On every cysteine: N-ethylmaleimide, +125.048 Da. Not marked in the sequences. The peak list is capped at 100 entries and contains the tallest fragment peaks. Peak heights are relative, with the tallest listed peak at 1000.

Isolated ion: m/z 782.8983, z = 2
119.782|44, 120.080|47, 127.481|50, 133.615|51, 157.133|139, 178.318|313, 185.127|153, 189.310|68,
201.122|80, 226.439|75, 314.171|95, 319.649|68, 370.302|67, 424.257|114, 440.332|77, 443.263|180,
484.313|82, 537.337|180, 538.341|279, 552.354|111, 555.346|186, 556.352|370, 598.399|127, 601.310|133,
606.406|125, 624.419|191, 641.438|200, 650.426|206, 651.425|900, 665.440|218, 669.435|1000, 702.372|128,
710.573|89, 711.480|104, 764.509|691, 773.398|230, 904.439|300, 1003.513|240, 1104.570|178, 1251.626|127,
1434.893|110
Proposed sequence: AIEFTVMATPEDLK, very high, 99%
Formula: C70H113N15O23S
Calculated monoisotopic mass: 1563.7854 Da
Bonds covered: 8 of 13
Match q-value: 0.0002
Neutral mass: 1563.782 Da
Order not fixed by the main ion series: A1-I2, P10-K14
Peak assignments: 120.080: imm F | 157.133: a2 | 185.127: b2 | 314.171: b3 | 601.310: y5 | 702.372: y6 | 773.398: y7 | 904.439: y8 | 1003.513: y9 | 1104.570: y10 | 1251.626: y11

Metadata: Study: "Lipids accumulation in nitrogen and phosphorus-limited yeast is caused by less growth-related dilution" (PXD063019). Organisms in this study: Yarrowia lipolytica and Rhodotorula toruloides. Conditions of this sample: strain: IFO0880; material: cells; method: label-free data-dependent acquisition, Orbitrap Fusion Lumos. Protease used: trypsin. Method used for fragmentation: HCD.